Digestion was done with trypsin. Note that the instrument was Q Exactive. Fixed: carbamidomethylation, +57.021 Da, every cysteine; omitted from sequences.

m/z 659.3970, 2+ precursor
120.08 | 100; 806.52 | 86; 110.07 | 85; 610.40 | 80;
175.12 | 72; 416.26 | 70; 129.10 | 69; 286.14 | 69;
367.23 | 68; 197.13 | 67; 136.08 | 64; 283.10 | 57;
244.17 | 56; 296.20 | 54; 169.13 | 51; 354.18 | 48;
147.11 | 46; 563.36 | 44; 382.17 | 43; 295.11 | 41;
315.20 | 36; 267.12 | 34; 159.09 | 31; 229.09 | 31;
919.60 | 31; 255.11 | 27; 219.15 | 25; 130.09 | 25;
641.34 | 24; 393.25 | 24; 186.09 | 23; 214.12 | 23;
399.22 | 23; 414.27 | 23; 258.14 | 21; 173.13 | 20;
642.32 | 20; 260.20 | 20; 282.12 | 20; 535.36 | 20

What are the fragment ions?
147.11 is y1, 244.17 is y2, 315.20 is y3, 414.27 is y4, 610.40 is y6, 806.52 is y8, 919.60 is y9, 186.09 is b2, 129.10 is y1-H2O, 130.09 is y1-NH3, 282.12 is b4-H2O, 283.10 is b4-NH3, 382.17 is b5-NH3, 214.12 is int GGV, 229.09 is int NGG, 296.20 is int VPV, 367.23 is int GVLP, 393.25 is int PVPV, 563.36 is int PVPVVA

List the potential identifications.
ANGGVLPVPVVAPK
Certainty: very high, 99%